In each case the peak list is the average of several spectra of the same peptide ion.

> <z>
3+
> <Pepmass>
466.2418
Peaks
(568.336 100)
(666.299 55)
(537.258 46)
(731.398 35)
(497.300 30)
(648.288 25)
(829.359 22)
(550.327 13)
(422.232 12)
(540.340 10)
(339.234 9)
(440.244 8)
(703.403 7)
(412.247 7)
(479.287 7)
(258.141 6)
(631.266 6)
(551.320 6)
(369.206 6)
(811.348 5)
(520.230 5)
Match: KPLTGAYEDFQK (99%)
Calculated mass: 1395.7034 Da
Matched intensity: 97%
Bond coverage: 6 of 11
What each peak is: y2-17 = 258.141 | b3 = 339.234 | PLTG internal = 369.206 | y3 = 422.232 | PLTGA internal = 440.244 | b5-18 = 479.287 | b5 = 497.300 | y4-17 = 520.230 | y4 = 537.258 | a6 = 540.340 | b6-18 = 550.327 | b6-18 isotope = 551.320 | b6 = 568.336 | y5-18 = 648.288 | y5 = 666.299 | a7 = 703.403 | b7 = 731.398 | y6-18 = 811.348 | y6 = 829.359

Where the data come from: The material is from Zea mays. Fragment ions were generated by CID.